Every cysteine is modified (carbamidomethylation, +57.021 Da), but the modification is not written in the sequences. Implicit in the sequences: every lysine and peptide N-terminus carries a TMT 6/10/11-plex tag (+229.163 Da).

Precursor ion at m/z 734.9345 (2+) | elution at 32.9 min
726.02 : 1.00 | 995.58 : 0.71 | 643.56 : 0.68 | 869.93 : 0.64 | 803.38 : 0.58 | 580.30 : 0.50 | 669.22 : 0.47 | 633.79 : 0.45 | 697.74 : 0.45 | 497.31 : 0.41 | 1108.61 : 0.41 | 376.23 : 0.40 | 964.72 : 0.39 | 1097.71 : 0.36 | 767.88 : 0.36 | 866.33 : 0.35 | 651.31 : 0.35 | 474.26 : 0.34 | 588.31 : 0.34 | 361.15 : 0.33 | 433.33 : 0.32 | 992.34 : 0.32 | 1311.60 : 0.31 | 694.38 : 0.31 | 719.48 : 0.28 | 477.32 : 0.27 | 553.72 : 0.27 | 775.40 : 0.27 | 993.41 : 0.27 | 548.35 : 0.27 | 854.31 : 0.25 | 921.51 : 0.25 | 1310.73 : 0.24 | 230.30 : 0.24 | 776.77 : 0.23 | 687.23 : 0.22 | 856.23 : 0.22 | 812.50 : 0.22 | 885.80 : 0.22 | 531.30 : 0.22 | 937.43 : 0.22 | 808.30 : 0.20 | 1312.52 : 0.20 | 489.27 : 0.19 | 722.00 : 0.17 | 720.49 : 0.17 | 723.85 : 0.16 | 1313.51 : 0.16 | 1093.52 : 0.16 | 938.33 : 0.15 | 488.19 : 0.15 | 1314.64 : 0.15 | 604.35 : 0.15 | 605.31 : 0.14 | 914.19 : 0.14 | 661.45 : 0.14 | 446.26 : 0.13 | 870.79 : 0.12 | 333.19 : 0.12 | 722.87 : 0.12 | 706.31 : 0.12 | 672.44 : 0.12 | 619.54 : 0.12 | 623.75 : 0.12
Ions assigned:
376.23,y(1) +K
477.32,y(2) +T
548.35,y(3) +A
661.45,y(4) +L
775.40,y(5) +N
995.58,y(7) +GY
1108.61,y(8) +I
361.15,b(1) +M
474.26,b(2) +I
531.30,b(3) +G
694.38,b(4) +Y
808.30,b(5) +N
921.51,b(6) +L
1093.52,b(8) +AT
333.19,a(1)
446.26,a(2)
726.02,p-18(2+)
Best match: MIGYNLATK
Estimated probability: 0.99
Other possibilities: n/a
Modifications: only the fixed ones
Formula: C61[13C]8H115N13[15N]2O17S
Mass error: +1.3 ppm
Matched intensity: 30%
Cleavages seen: 8 of 8

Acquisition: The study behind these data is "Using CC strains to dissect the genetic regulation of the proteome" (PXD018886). The biological material was derived from Mus musculus. Sample details: material: liver; strain: Collaborative Cross inbred strains (mixed); mixed: 10 Collaborative Cross mice of both sexes plus pooled reference channel. Digestion of the proteins employed trypsin. Recorded with CID fragmentation (instrument: Orbitrap Fusion Lumos). Fragments were measured at unit resolution, so match them within 0.5 m/z.